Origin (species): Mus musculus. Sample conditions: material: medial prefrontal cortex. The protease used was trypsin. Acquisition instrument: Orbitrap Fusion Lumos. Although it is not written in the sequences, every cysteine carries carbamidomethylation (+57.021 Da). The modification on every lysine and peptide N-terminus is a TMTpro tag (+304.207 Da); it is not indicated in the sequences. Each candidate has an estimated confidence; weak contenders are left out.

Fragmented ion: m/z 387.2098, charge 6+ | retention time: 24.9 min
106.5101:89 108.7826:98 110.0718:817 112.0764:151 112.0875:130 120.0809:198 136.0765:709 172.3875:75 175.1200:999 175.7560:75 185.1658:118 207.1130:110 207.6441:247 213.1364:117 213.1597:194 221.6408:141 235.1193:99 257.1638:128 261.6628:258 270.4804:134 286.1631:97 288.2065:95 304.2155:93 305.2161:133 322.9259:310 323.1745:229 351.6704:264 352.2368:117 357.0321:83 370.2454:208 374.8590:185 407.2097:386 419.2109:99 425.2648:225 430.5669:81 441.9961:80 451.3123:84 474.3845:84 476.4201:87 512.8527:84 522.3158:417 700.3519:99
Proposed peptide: HEEHERPPFVAYPHLR
Assignment confidence: 99%
Modifications: only the fixed ones
Chemical formula: C100[13C]7H157N29[15N]2O27
Precursor error: +4.8 ppm
Backbone bonds with an ion: 10 of 15
Source protein: Cytochrome c oxidase subunit 6A1, mitochondrial (Cox6a1, P43024)
Position in protein: 65-80
Organism: Mus musculus
Observed mass: 2317.215 Da
Ion assignments: y1 175.1200 | y2 288.2065 | y3 425.2648 | y3++ 213.1364 | y4 522.3158 | y4++ 261.6628 | b1++ 221.6408 | b2++ 286.1631 | b3 700.3519 | b4++ 419.2109 | b6+++ 374.8590 | b7+++ 407.2097 | PH internal 235.1193 | H immonium 110.0718 | R-NH3 immonium 112.0875 | F immonium 120.0809 | Y immonium 136.0765 | whole tag 305.2161